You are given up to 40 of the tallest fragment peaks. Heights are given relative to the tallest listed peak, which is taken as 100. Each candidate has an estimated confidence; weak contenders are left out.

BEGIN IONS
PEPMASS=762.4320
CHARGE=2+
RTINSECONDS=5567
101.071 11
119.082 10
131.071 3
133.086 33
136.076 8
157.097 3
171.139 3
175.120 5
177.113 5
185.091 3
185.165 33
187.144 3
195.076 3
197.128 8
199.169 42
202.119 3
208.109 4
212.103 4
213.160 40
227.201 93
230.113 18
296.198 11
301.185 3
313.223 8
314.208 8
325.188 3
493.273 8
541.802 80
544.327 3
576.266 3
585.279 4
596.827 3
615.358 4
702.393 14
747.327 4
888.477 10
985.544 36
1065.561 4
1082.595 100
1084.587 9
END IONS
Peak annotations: {"Imm-Q": 101.07, "internal-PS-CO": 157.10, "y1": 175.12, "internal-PS": 185.09, "a2": 185.17, "internal-TQ-CO": 202.12, "internal-TQ-H2O": 212.10, "b2": 213.16, "internal-TQ": 230.11, "b3-H2O": 296.20, "b3": 314.21, "y10++": 493.27, "y11++": 541.80, "y5": 544.33, "y12-H2O++": 596.83, "y6": 615.36, "y7": 702.39, "y10": 985.54, "y11": 1082.60}
Best candidate: VLTQPPSVSAALGQR
Certainty: very high, 99%
Runners-up: nothing close
PTMs: none
Molecular formula: C66H114N20O21
Precursor mass error: +1.8 ppm
Explained intensity: 60%
Cleavages seen: 8 of 14
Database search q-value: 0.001
Observed mass: 1522.849 Da
Specificity: one end was not made by the enzyme

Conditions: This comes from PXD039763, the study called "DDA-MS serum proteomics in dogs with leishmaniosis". This one is from Canis lupus familiaris. Serum from healthy and Leishmania-infected dogs was pooled and processed by enrichment and fractionation to build a DDA spectral library for later SWATH-MS. Sample conditions: material: serum; extract: SCX elution 100 mM NH4HCO3. Peptides were generated by digestion with trypsin. Which instrument? Q Exactive.